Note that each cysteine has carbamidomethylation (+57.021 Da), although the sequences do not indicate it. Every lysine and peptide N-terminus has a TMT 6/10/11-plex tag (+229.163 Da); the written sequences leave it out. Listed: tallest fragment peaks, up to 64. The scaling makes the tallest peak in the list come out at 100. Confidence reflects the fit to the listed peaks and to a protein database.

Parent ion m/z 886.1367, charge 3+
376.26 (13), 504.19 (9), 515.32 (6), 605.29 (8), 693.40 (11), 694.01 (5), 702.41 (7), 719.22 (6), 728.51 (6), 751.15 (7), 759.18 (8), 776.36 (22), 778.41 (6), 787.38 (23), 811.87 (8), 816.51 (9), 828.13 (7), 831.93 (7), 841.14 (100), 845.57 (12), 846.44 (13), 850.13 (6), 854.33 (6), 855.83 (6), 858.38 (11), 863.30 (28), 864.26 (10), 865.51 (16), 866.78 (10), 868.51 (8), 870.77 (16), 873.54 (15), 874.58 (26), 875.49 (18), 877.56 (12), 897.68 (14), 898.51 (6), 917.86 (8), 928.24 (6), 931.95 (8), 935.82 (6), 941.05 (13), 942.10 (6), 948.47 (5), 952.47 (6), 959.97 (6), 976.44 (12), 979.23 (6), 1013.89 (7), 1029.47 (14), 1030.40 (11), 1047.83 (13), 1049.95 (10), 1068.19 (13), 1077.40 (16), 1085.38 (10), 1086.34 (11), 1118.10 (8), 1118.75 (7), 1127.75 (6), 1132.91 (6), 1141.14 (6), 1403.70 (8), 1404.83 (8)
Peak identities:
m/z 376.26: y1 +K
m/z 504.19: y2 +Q
m/z 605.29: y3 +T
m/z 719.22: y4 +N
m/z 776.36: y5 +G
m/z 863.30: y6 +S
m/z 976.44: y7 +I
m/z 728.51: b5
m/z 1029.47: b8 +SDV
m/z 1403.70: b11 +CTI
m/z 841.14: b13(2+) +NY
m/z 897.68: b14(2+) +I
m/z 941.05: b15(2+) +S
m/z 1077.40: b18(2+) +GNT
m/z 1141.14: b19(2+) +Q
m/z 846.44: y6-NH3
m/z 693.40: b11-H2O(2+)
m/z 831.93: b13-H2O(2+)
m/z 931.95: b15-H2O(2+)
m/z 1068.19: b18-H2O(2+)
m/z 787.38: a6
m/z 864.26: y6 13C
m/z 1030.40: b8 13C
m/z 1404.83: b11 13C
Potential peptides:
1. NLASLSDVCTINYISGNTQK | 0.99
Modifications: only the fixed ones
Chemical formula: C108[13C]8H192N28[15N]2O38S
Error: -2.3 ppm
Intensity explained: 52%
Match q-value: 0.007
Protein match: Tudor domain-containing protein 7 (Tdrd7, Q8K1H1)
Position in protein: 368-387
Precursor neutral mass: 2655.388 Da

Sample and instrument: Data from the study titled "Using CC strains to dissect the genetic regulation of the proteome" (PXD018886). Taxonomy: Mus musculus. Sample details: material: liver; strain: Collaborative Cross inbred strains (mixed); mixed: 10 Collaborative Cross mice of both sexes plus pooled reference channel. The peptides come from proteins digested with trypsin. MS/MS on Orbitrap Fusion Lumos, fragmentation by CID. Low-resolution MS/MS; allow 0.5 m/z on fragment masses.